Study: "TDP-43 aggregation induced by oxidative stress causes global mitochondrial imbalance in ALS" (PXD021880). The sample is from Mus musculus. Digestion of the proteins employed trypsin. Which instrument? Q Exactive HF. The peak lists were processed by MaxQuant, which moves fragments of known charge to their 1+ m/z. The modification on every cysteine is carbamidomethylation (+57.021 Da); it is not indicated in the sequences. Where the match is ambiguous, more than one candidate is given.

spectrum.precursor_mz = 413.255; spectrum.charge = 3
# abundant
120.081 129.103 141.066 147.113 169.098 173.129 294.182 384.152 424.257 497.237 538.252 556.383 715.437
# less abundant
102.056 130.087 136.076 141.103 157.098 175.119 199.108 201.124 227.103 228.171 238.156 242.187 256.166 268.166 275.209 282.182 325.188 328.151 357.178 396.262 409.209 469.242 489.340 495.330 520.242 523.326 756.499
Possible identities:
#1 (+27.99)-KVPAVPETLKK - 85%
PTMs: formylation on the N-terminus; Formula: C57H100N14O16; Bond coverage: 7 of 10; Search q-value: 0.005; Taxon: Mus musculus; Precursor neutral mass: 1236.743 Da; Residues the ladder does not order: P3-A4, P6-E7, T8-L9
Peak identities: 147.11 (y1), 275.21 (y2), 489.34 (y4), 715.44 (y6), 157.10 (b1), 256.17 (b2), 424.26 (b4), 523.33 (b5), 130.09 (y1-NH3), 238.16 (b2-H2O), 129.10 (a1), 228.17 (a2), 396.26 (a4), 495.33 (a5), 268.17 (internal VPA), 328.15 (internal PET), 102.06 (immonium E)